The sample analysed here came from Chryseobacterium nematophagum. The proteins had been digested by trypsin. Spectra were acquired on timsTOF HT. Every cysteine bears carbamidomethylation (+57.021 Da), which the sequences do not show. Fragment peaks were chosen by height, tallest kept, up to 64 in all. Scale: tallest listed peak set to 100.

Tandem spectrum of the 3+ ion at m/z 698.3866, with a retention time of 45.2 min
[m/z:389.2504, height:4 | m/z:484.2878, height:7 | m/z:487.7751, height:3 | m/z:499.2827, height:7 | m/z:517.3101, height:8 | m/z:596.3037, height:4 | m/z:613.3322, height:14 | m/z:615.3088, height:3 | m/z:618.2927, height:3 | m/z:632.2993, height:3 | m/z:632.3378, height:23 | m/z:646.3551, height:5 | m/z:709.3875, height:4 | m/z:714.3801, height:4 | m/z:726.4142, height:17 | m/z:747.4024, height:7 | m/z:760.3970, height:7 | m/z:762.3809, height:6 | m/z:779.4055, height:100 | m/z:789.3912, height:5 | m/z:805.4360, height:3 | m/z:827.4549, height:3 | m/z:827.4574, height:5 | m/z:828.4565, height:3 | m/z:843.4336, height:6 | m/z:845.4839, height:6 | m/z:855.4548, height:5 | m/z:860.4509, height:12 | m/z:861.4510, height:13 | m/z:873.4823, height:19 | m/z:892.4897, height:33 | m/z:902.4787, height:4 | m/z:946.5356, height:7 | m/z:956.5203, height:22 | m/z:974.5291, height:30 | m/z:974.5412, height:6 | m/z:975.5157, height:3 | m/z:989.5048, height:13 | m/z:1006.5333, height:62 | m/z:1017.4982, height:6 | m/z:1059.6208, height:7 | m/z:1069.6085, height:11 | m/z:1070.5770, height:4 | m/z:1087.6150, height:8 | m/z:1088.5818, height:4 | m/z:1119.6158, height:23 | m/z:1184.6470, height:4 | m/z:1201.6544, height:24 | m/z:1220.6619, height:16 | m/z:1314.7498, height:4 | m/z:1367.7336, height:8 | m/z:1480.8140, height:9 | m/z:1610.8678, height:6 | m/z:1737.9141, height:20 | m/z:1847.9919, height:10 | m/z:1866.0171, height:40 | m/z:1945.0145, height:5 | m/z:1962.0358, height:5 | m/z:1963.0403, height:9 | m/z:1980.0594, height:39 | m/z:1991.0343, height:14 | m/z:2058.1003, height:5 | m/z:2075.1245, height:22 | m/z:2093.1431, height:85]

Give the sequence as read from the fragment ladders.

Given a precursor m/z of 698.3866 and a charge of 3+, the neutral mass equals 2092.138 Da.

The y ladder begins at 19.018 (water plus a proton) and is read from the C-terminus:
y? 389.2504: +370.2326 = a gap (residues unknown)
y? 517.3101: +128.0597 = Q
y? 632.3378: +115.0277 = D
y? 779.4055: +147.0677 = F
y? 892.4897: +113.0842 = L/I
y? 1006.5333: +114.0436 = N
y? 1119.6158: +113.0825 = L/I
y? 1220.6619: +101.0461 = T
y? 1367.7336: +147.0717 = F
y? 1480.8140: +113.0804 = L/I
y? 1737.9141: +257.1001 = a mass that would fit A + W, or C(+57.02) + P, or E + Q
y? 1866.0171: +128.1030 = K
y? 1980.0594: +114.0423 = N
Delta mass, final y ion to intact peptide (MH+): 113.09 = L/I

b series from the N-terminal end, starting value H+ (1.007):
b? 484.2878: +483.2805 = a gap (residues unknown)
b? 613.3322: +129.0444 = E
b? 726.4142: +113.0820 = L/I
b? 873.4823: +147.0681 = F
b? 974.5291: +101.0468 = T
b? 1087.6150: +113.0859 = L/I
b? 1201.6544: +114.0394 = N
b? 1314.7498: +113.0954 = L/I

From b 484.2878, y 1737.9141 and the neutral mass: 128.05 = Q

That gives LNKQELFTLNLFDQ[370.2326]; these steps do not settle the rest. Each L may be isoleucine.

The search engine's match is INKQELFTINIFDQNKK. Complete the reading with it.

NKK accounts for the 370.2326 gap (calc. 370.233).
Whole peptide: calculated 2092.132 Da, measured 2092.138.

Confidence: 0.99
Labelled peaks:
| m/z | ion |
|---|---|
| 389.2504 | y3 |
| 517.3101 | y4 |
| 632.3378 | y5 |
| 779.4055 | y6 |
| 892.4897 | y7 |
| 1006.5333 | y8 |
| 1119.6158 | y9 |
| 1220.6619 | y10 |
| 1367.7336 | y11 |
| 1480.8140 | y12 |
| 805.4360 | y13^2 |
| 1737.9141 | y14 |
| 1866.0171 | y15 |
| 1980.0594 | y16 |
| 484.2878 | b4 |
| 613.3322 | b5 |
| 726.4142 | b6 |
| 873.4823 | b7 |
| 974.5291 | b8 |
| 487.7751 | b8^2 |
| 1087.6150 | b9 |
| 1201.6544 | b10 |
| 1314.7498 | b11 |
| 615.3088 | y5-NH3 |
| 762.3809 | y6-NH3 |
| 989.5048 | y8-NH3 |
| 860.4509 | y14-H2O^2 |
| 1847.9919 | y15-H2O |
| 1962.0358 | y16-H2O |
| 1963.0403 | y16-NH3 |
| 596.3037 | b5-NH3 |
| 709.3875 | b6-NH3 |
| 956.5203 | b8-H2O |
| 1069.6085 | b9-H2O |
| 1070.5770 | b9-NH3 |
| 845.4839 | a7 |
| 946.5356 | a8 |
| 1059.6208 | a9 |
| 2093.1431 | prec |